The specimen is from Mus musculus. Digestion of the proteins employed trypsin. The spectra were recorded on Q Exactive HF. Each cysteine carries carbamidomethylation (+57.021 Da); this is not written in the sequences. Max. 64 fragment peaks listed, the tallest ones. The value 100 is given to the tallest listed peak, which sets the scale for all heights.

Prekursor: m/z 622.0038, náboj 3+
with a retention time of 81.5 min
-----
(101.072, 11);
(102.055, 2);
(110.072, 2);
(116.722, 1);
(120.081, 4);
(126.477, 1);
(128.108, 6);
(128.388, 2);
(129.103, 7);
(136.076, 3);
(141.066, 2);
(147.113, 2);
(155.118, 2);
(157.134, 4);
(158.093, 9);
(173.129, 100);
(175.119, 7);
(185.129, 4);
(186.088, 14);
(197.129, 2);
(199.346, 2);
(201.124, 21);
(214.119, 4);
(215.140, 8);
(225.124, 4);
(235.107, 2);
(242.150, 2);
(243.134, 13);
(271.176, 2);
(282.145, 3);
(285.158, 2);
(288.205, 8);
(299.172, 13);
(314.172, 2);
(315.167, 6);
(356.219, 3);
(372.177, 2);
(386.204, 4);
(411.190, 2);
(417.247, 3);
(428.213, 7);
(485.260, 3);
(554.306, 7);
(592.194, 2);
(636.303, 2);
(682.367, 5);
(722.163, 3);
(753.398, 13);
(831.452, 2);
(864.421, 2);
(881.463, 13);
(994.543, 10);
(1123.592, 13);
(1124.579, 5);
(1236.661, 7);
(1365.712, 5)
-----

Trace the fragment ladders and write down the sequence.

Neutral mass 1862.990 Da (precursor m/z 622.0038, 3+).

Reading the y ions from the C-terminus, with water plus a proton (19.018) as the start:
y1 175.119: +156.101 = R
y2 288.205: +113.086 = L/I
y3 417.247: +129.042 = E
y4 554.306: +137.059 = H
y5 682.367: +128.061 = Q
y6 753.398: +71.031 = A
y7 881.463: +128.065 = Q
y8 994.543: +113.080 = L/I
y9 1123.592: +129.049 = E
y10 1236.661: +113.069 = L/I
y11 1365.712: +129.051 = E
Intact peptide (MH+) less the final y ion: 498.28 = an unread stretch

b ions: N-terminus first, starting mass one proton (1.007):
b2 201.124: +200.117 = possibly L/I + S, or T + V (order not shown)
b3 315.167: +114.043 = N
b4 386.204: +71.037 = A

Joining the ladders at b 386.204 and y 1365.712: 113.09 = L/I

Sequence with mass gaps: <gap 200.117>NALELELQAQHELR. L is written for L/I.

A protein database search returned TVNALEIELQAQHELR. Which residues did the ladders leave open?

The gap of 200.117 is TV, calculated 200.116.
The whole peptide comes to 1862.985 Da, against 1862.990 measured.

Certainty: 0.99
Fragment assignments: 175.119 y1; 288.205 y2; 417.247 y3; 554.306 y4; 682.367 y5; 753.398 y6; 881.463 y7; 994.543 y8; 1123.592 y9; 1236.661 y10; 1365.712 y11; 201.124 b2; 315.167 b3; 386.204 b4; 158.093 y1-NH3; 271.176 y2-NH3; 864.421 y7-NH3; 173.129 a2; 157.134 int AL-CO; 185.129 int AL; 186.088 int NA; 214.119 int VN; 215.140 int LE-CO; 225.124 int LE-H2O; 242.150 int LQ; 243.134 int LE; 285.158 int VNA; 299.172 int NAL; 314.172 int ALE; 356.219 int LEI; 372.177 int EIE; 428.213 int NALE; 485.260 int LEIE; 101.072 Imm-Q; 102.055 Imm-E; 110.072 Imm-H